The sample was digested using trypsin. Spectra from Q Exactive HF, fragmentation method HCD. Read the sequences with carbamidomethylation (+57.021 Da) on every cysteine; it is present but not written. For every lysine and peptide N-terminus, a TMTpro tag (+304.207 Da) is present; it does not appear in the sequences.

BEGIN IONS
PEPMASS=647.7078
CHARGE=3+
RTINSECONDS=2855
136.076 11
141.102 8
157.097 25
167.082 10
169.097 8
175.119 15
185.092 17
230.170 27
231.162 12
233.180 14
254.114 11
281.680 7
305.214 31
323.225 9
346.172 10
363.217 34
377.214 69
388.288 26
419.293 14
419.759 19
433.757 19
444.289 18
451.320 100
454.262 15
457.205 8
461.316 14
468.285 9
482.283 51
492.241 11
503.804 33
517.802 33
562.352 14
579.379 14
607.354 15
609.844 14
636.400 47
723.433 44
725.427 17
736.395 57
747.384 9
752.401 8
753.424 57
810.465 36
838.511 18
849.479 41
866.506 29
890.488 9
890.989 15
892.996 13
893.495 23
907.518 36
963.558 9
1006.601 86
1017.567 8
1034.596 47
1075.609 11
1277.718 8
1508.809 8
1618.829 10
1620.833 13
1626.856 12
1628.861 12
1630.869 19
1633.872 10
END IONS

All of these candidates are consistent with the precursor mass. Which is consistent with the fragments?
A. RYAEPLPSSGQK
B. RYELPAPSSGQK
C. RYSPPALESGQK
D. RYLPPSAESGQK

Select B (RYELPAPSSGQK). Match counts for b and y ions: 12 for A, 19 for B, 7 for C and 7 for D.

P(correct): 99%
Explained peaks: 451.32 = y1; 579.38 = y2; 636.40 = y3; 723.43 = y4; 810.47 = y5; 907.52 = y6; 454.26 = y6++; 1075.61 = y8; 461.32 = b1; 231.16 = b1++; 753.42 = b3; 377.21 = b3++; 866.51 = b4; 433.76 = b4++; 963.56 = b5; 482.28 = b5++; 1034.60 = b6; 517.80 = b6++; 609.84 = b8++; 562.35 = y2-NH3; 281.68 = y2-NH3++; 890.49 = y6-NH3; 607.35 = b2-NH3; 736.40 = b3-NH3; 849.48 = b4-NH3; 1017.57 = b6-NH3; 725.43 = a3; 838.51 = a4; 1006.60 = a6; 141.10 = internal-PA-CO; 157.10 = internal-PS-CO; 167.08 = internal-PS-H2O; 169.10 = internal-PA; 185.09 = internal-PS; 457.21 = internal-PSSGQ; 136.08 = imm Y; 305.21 = whole tag